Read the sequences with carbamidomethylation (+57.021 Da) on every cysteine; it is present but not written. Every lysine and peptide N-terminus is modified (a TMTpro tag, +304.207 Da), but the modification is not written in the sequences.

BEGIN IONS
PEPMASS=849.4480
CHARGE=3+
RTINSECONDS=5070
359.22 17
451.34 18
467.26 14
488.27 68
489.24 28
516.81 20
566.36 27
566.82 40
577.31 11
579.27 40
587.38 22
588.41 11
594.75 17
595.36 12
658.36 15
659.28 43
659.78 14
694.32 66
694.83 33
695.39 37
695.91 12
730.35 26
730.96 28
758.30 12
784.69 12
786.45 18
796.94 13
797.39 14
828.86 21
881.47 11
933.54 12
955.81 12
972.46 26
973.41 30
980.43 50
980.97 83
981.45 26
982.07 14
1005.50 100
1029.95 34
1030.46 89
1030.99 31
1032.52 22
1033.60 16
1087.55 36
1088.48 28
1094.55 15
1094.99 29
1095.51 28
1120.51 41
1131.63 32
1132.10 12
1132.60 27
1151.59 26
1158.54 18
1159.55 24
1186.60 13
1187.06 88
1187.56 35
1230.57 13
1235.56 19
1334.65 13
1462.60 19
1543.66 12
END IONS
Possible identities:
* SALDIEVVGEAADGEQAVELAR [0.90]
Elemental formula: C102[13C]7H181N27[15N]2O40
Cleavages seen: 13 of 21
Protein match: DNA-binding response regulator, LuxR family (KY5_5495c, A0A291QGD4)
Organism: Streptomyces formicae
Stretches of unproven order: S1-E6, G9-A11, G14-E15
Ion assignments:
359.22,y3
488.27,y4
587.38,y5
658.36,y6
786.45,y7
972.46,y9
1087.55,y10
1158.54,y11
758.30,y15 2+
933.54,b6
1032.52,b7
1131.63,b8
694.83,b11 2+
730.35,b12 2+
980.97,b17 2+
1030.46,b18 2+
1094.99,b19 2+
1151.59,b20 2+
1187.06,b21 2+
489.24,y4 M+1
588.41,y5 M+1
1033.60,b7 M+1
1088.48,y10 M+1

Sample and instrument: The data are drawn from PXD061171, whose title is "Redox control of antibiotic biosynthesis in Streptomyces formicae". The sample was taken from Streptomyces formicae. Sample details: material: whole-cell biomass; medium: SFM agar; time: 5 days growth. Cleavage enzyme: trypsin. How were the spectra acquired? On Orbitrap Eclipse, using CID. Fragment m/z values are accurate only to about 0.5.